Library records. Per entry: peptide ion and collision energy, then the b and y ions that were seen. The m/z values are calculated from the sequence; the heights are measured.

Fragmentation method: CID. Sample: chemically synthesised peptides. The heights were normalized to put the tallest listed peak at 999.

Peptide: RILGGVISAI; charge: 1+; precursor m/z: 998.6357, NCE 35
[
290.171 | 2 y3
383.277 | 68 b3
403.255 | 10 y4
440.298 | 186 b4
497.319 | 131 b5
502.324 | 2 y5
559.345 | 4 y6
596.388 | 161 b6
616.366 | 5 y7
709.472 | 190 b7
729.451 | 30 y8
796.504 | 424 b8
842.535 | 37 y9
867.541 | 999 b9
]

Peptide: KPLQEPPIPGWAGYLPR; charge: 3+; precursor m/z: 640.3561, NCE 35
[
226.155 | 5 b2
234.152 | 3 b4^2
272.172 | 36 y2
274.663 | 1 y4^2
303.174 | 2 y5^2
338.692 | 6 y6^2
339.239 | 16 b3
347.200 | 7 b6^2
385.256 | 46 y3
395.727 | 40 b7^2
431.732 | 34 y7^2
452.269 | 92 b8^2
460.243 | 2 y8^2
467.298 | 11 b4
500.795 | 30 b9^2
508.769 | 999 y9^2
529.306 | 50 b10^2
548.319 | 75 y4
565.311 | 12 y10^2
596.340 | 52 b5
605.341 | 502 y5
613.838 | 29 y11^2
622.345 | 443 b11^2
657.864 | 537 b12^2
662.364 | 54 y12^2
676.378 | 224 y6
686.375 | 95 b13^2
693.393 | 17 b6
726.885 | 7 y13^2
767.906 | 88 b14^2
790.446 | 8 b7
790.915 | 8 y14^2
847.457 | 20 y15^2
862.457 | 40 y7
872.975 | 6 b16^2
903.530 | 688 b8
919.478 | 41 y8
1000.583 | 2 b9
1016.531 | 163 y9
1057.604 | 23 b10
1129.615 | 1 y10
1226.668 | 1 y11
1243.683 | 2 b11
1452.763 | 1 y13
]

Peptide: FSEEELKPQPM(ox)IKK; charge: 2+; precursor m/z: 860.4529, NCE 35
[
275.208 | 68 y2
364.150 | 70 b3
388.292 | 116 y3
429.249 | 34 y7^2
432.211 | 14 b7^2
480.737 | 1 b8^2
493.193 | 121 b4
493.297 | 121 y8^2
535.327 | 67 y4
593.293 | 12 b10^2
614.360 | 243 y10^2
622.235 | 269 b5
632.380 | 999 y5
666.811 | 33 b11^2
678.881 | 363 y11^2
723.353 | 50 b12^2
735.320 | 687 b6
743.403 | 189 y12^2
760.439 | 108 y6
786.919 | 182 y13^2
787.400 | 390 b13^2
863.415 | 66 b7
960.467 | 65 b8
985.586 | 683 y8
1088.526 | 636 b9
1098.670 | 401 y9
1185.579 | 17 b10
1227.713 | 233 y10
1332.614 | 118 b11
1356.755 | 31 y11
1445.698 | 354 b12
1485.798 | 21 y12
1572.830 | 5 y13
1573.793 | 90 b13
]

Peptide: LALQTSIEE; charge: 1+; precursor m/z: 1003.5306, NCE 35
[
298.213 | 16 b3
390.187 | 28 y3
426.271 | 104 b4
477.219 | 15 y4
527.319 | 219 b5
578.267 | 503 y5
614.351 | 373 b6
706.325 | 267 y6
727.435 | 999 b7
819.409 | 339 y7
856.477 | 828 b8
890.447 | 11 y8
]

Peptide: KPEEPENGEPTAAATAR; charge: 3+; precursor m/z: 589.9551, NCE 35
[
175.119 | 3 y1
209.624 | 4 y4^2
226.155 | 12 b2
242.624 | 1 b4^2
245.143 | 2 y5^2
246.156 | 14 y2
280.661 | 2 y6^2
291.150 | 1 b5^2
331.185 | 2 y7^2
347.204 | 60 y3
355.198 | 11 b3
355.671 | 11 b6^2
412.693 | 20 b7^2
418.241 | 150 y4
444.233 | 14 y9^2
472.743 | 7 y10^2
484.240 | 155 b4
489.278 | 230 y5
505.725 | 16 b9^2
529.765 | 14 y11^2
560.315 | 185 y6
581.293 | 51 b5
604.775 | 44 b11^2
640.294 | 178 b12^2
642.813 | 23 y13^2
661.363 | 92 y7
675.812 | 128 b13^2
707.334 | 5 y14^2
710.336 | 41 b6
711.331 | 77 b14^2
758.416 | 999 y8
761.855 | 34 b15^2
771.855 | 7 y15^2
797.373 | 12 b16^2
824.378 | 45 b7
881.400 | 35 b8
887.458 | 7 y9
944.480 | 9 y10
1010.443 | 701 b9
1058.522 | 1 y11
1107.495 | 1 b10
1208.543 | 2 b11
1279.580 | 1 b12
]

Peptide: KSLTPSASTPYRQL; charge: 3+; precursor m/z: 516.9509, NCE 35
[
165.113 | 1 b3^2
216.134 | 3 b2
260.160 | 16 y2
264.163 | 3 b5^2
290.166 | 4 y4^2
307.679 | 2 b6^2
329.218 | 17 b3
338.692 | 815 y5^2
343.198 | 10 b7^2
386.714 | 52 b8^2
389.216 | 81 y6^2
416.262 | 137 y3
430.266 | 59 b4
432.732 | 41 y7^2
437.237 | 464 b9^2
468.251 | 22 y8^2
485.764 | 85 b10^2
527.319 | 10 b5
560.293 | 21 y10^2
567.295 | 15 b11^2
579.325 | 45 y4
610.817 | 9 y11^2
614.351 | 8 b6
645.346 | 41 b12^2
667.359 | 3 y12^2
676.378 | 999 y5
685.388 | 42 b7
709.375 | 238 b13^2
772.420 | 46 b8
777.425 | 20 y6
864.457 | 7 y7
873.468 | 264 b9
935.495 | 1 y8
]

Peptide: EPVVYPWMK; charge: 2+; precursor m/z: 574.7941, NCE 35
[
227.103 | 3 b2
278.153 | 11 y2
281.146 | 7 y4^2
326.171 | 3 b3
412.212 | 6 y6^2
425.239 | 21 b4
461.746 | 142 y7^2
464.233 | 12 y3
510.273 | 7 y8^2
561.285 | 778 y4
588.303 | 4 b5
724.349 | 999 y5
823.417 | 115 y6
871.435 | 1 b7
922.486 | 37 y7
1002.475 | 6 b8
1019.538 | 3 y8
]

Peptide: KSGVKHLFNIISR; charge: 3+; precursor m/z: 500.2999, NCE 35
[
175.119 | 44 y1
188.121 | 1 y3^2
216.134 | 14 b2
244.663 | 9 y4^2
250.663 | 2 b5^2
262.151 | 48 y2
273.156 | 3 b3
301.685 | 44 y5^2
319.193 | 10 b6^2
372.224 | 50 b4
375.219 | 282 y6^2
375.235 | 282 y3
375.735 | 282 b7^2
431.761 | 51 y7^2
449.269 | 112 b8^2
488.319 | 163 y4
500.290 | 11 y8^2
500.319 | 11 b5
506.290 | 70 b9^2
562.832 | 129 b10^2
564.338 | 75 y9^2
602.362 | 319 y5
613.872 | 19 y10^2
619.374 | 75 b11^2
637.378 | 25 b6
642.383 | 318 y11^2
662.890 | 26 b12^2
685.899 | 999 y12^2
749.430 | 293 y6
750.462 | 141 b7
862.515 | 107 y7
897.531 | 6 b8
999.573 | 77 y8
1011.573 | 3 b9
1124.657 | 1 b10
1127.668 | 3 y9
]

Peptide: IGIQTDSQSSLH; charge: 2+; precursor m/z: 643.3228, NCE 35
[
269.161 | 28 y2
284.197 | 98 b3
329.661 | 3 y6^2
356.193 | 63 y3
387.175 | 10 y7^2
412.255 | 168 b4
443.225 | 214 y4
501.728 | 248 y9^2
513.303 | 60 b5
558.270 | 264 y10^2
571.283 | 69 y5
586.781 | 63 y11^2
628.330 | 164 b6
658.315 | 303 y6
715.362 | 42 b7
773.342 | 426 y7
843.421 | 56 b8
874.390 | 999 y8
930.453 | 35 b9
1002.449 | 365 y9
1017.485 | 13 b10
1115.533 | 12 y10
1130.569 | 79 b11
1172.554 | 58 y11
]

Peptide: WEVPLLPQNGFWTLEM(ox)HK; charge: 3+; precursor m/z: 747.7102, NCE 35
[
216.107 | 3 y3^2
280.628 | 1 y4^2
284.172 | 2 y2
316.129 | 123 b2
415.198 | 92 b3
431.207 | 3 y3
480.734 | 3 y7^2
512.250 | 3 b4
554.268 | 2 y8^2
560.250 | 5 y4
625.334 | 4 b5
639.800 | 6 y10^2
673.334 | 7 y5
738.419 | 56 b6
752.356 | 11 y12^2
774.381 | 4 y6
808.898 | 16 y13^2
835.471 | 2 b7
865.440 | 17 y14^2
913.967 | 999 y15^2
960.461 | 4 y7
963.501 | 269 y16^2
963.530 | 269 b8
1028.022 | 14 y17^2
1048.009 | 3 b17^2
1077.573 | 1 b9
1107.529 | 2 y8
1134.594 | 1 b10
1164.551 | 3 y9
1278.594 | 4 y10
1406.652 | 1 y11
1503.705 | 3 y12
]

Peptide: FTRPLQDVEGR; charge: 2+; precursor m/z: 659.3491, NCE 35
[
232.140 | 282 y2
249.123 | 20 b2
288.143 | 3 y5^2
308.184 | 3 b5^2
352.172 | 1 y6^2
361.183 | 29 y3
372.214 | 9 b6^2
405.224 | 182 b3
408.714 | 5 y7^2
429.727 | 10 b7^2
457.241 | 38 y8^2
460.251 | 740 y4
479.261 | 9 b8^2
502.277 | 7 b4
535.291 | 48 y9^2
543.783 | 17 b9^2
572.293 | 11 b10^2
575.278 | 65 y5
585.815 | 45 y10^2
615.361 | 59 b5
703.337 | 33 y6
743.420 | 72 b6
816.421 | 33 y7
858.447 | 999 b7
913.474 | 678 y8
957.515 | 119 b8
1069.575 | 15 y9
1086.558 | 640 b9
1143.579 | 81 b10
1170.623 | 7 y10
]

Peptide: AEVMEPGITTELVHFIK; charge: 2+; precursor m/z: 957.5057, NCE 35
[
300.155 | 40 b3
407.265 | 17 y3
431.196 | 30 b4
544.311 | 82 y9^2
544.324 | 82 y4
560.238 | 116 b5
629.364 | 19 y11^2
643.393 | 50 y5
657.291 | 11 b6
677.890 | 259 y12^2
714.313 | 22 b7
742.411 | 62 y13^2
754.377 | 38 b14^2
756.477 | 66 y6
807.932 | 101 y14^2
827.397 | 138 b8
857.466 | 185 y15^2
884.453 | 41 b16^2
885.519 | 73 y7
928.444 | 227 b9
986.567 | 87 y8
1029.492 | 28 b10
1087.615 | 215 y9
1158.535 | 29 b11
1200.699 | 49 y10
1257.720 | 41 y11
1271.619 | 36 b12
1354.773 | 999 y12
1370.687 | 41 b13
1483.816 | 101 y13
1507.746 | 60 b14
1614.856 | 25 y14
1654.815 | 19 b15
1713.924 | 2 y15
1767.899 | 25 b16
1842.967 | 3 y16
]

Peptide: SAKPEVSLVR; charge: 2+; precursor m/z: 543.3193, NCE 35
[
159.076 | 2 b2
175.119 | 7 y1
257.137 | 1 b5^2
274.187 | 4 y2
287.171 | 18 b3
287.190 | 18 y5^2
306.671 | 2 b6^2
350.187 | 15 b7^2
384.224 | 7 b4
387.271 | 6 y3
400.237 | 18 y7^2
406.729 | 1 b8^2
456.263 | 5 b9^2
464.285 | 263 y8^2
474.303 | 25 y4
499.803 | 11 y9^2
513.267 | 14 b5
573.372 | 31 y5
612.335 | 13 b6
699.367 | 4 b7
702.414 | 17 y6
799.467 | 999 y7
812.451 | 6 b8
911.520 | 15 b9
927.562 | 12 y8
998.599 | 1 y9
]

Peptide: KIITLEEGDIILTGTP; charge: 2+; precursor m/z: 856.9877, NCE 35
[
242.186 | 1 b2
274.140 | 6 y3
355.270 | 25 b3
375.187 | 20 y4
456.318 | 15 b4
488.271 | 29 y5
500.271 | 7 b9^2
569.402 | 51 b5
601.356 | 23 y6
613.356 | 22 b11^2
669.898 | 47 b12^2
698.445 | 54 b6
714.440 | 20 y7
720.421 | 104 b13^2
748.932 | 36 b14^2
799.456 | 999 b15^2
827.487 | 54 b7
829.467 | 29 y8
884.509 | 10 b8
886.488 | 4 y9
999.536 | 27 b9
1015.531 | 18 y10
1112.620 | 85 b10
1144.573 | 28 y11
1225.704 | 127 b11
1257.657 | 5 y12
1338.788 | 134 b12
1358.705 | 15 y13
1439.836 | 63 b13
1471.789 | 6 y14
1496.857 | 43 b14
1584.873 | 1 y15
1597.905 | 36 b15
]